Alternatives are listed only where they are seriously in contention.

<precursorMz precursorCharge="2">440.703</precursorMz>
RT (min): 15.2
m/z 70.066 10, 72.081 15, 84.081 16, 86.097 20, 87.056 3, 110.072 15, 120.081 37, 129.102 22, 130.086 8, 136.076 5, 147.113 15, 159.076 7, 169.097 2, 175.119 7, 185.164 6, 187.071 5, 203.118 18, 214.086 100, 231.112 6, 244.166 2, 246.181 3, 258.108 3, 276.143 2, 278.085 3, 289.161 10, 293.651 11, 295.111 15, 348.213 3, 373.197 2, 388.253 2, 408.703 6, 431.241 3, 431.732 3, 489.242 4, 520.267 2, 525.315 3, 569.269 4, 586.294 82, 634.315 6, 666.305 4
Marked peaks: y1 at 175.119 | y2 at 289.161 | y4 at 489.242 | y5 at 586.294 | y5(2+) at 293.651 | b2 at 295.111 | y5-NH3 at 569.269 | b2-CH4SO at 231.112 | precursor-CH4SO(2+) at 408.703 | imm(P) at 70.066 | imm(N) at 87.056 | imm(F) at 120.081
Sequences that fit: {"FM(+15.99)PAENR": "99%"}
Share of listed intensity explained: 40% | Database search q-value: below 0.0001 | Organism: Nasonia vitripennis | Residues the ladder does not order: F1-M2, A4-E5

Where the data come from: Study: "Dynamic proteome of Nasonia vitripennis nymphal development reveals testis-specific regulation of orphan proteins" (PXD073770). The sample analysed here came from Nasonia vitripennis. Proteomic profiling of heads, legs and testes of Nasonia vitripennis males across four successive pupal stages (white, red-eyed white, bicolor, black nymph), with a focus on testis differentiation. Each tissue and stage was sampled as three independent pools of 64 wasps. The protease used was trypsin. The mass spectrometer used for acquisition was Q Exactive HF.